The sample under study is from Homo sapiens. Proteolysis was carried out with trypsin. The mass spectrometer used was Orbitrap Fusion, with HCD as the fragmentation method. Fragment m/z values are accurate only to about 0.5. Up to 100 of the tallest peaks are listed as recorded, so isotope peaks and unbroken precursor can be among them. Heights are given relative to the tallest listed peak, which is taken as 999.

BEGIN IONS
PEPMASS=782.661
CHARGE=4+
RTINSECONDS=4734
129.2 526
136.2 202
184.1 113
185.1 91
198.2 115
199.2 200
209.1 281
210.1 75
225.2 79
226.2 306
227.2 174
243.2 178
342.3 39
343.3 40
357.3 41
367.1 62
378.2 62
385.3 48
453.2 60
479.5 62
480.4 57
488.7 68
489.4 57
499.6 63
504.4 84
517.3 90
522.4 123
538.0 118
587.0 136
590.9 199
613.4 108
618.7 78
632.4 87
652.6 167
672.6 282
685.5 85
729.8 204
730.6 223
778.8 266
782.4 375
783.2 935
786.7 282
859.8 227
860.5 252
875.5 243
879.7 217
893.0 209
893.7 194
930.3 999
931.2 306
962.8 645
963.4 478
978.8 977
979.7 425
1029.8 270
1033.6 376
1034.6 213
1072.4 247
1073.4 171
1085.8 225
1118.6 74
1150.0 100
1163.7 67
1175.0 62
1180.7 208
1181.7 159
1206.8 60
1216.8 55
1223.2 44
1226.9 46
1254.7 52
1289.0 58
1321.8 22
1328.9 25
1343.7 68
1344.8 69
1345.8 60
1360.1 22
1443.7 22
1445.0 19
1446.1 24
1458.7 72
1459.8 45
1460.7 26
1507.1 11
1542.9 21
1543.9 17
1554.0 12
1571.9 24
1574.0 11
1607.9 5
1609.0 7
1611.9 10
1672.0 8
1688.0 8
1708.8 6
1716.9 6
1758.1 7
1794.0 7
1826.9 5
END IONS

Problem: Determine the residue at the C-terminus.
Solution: Lysine [K].

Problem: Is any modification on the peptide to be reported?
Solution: Yes, the following: phosphorylation on S5.

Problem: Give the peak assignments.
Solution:
y4: 504.4
y5: 632.4
y8: 875.5
y10: 1033.6
y10(2+): 517.3
y11: 1180.7
y11(2+): 590.9
y12: 1343.7
y12(2+): 672.6
y16(2+): 879.7
y18(2+): 978.8
y18(3+): 652.6
y20(2+): 1085.8
y23(2+): 1254.7
y26(2+): 1443.7
y26(3+): 962.8
b2: 243.2
b4: 453.2
b16(2+): 893.0
y1-H2O: 129.2
y11-NH3: 1163.7
b2-H2O: 225.2
b2-NH3: 226.2
b5-H3PO4: 522.4
b7-H3PO4(2+): 367.1
b8-H3PO4: 860.5
b10-H3PO4(2+): 538.0
y14(2+) or b15-H3PO4(2+): 786.7
y17(2+) or y25(3+): 930.3
y21(2+) or b22-H3PO4(2+): 1150.0
immonium Y: 136.2
y10 isotope: 1034.6
y11 isotope: 1181.7
y12 isotope: 1344.8

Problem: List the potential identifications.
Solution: NKPLS[+79.9663]PIKLTPTSVLDYFGTGSVQRSNK (0.98)

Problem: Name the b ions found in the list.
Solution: b2, b4 and b16.

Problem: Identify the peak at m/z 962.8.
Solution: m/z 962.8, ion y26(3+), the last 26 residues (PLSPIKLTPTSVLDYFGTGSVQRSNK), charge 3+.

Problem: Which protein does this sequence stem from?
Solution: Replication factor C subunit 1 (RFC1, P35251), residues 152 to 179.

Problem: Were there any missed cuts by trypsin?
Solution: 2, C-terminal to K8 and R25.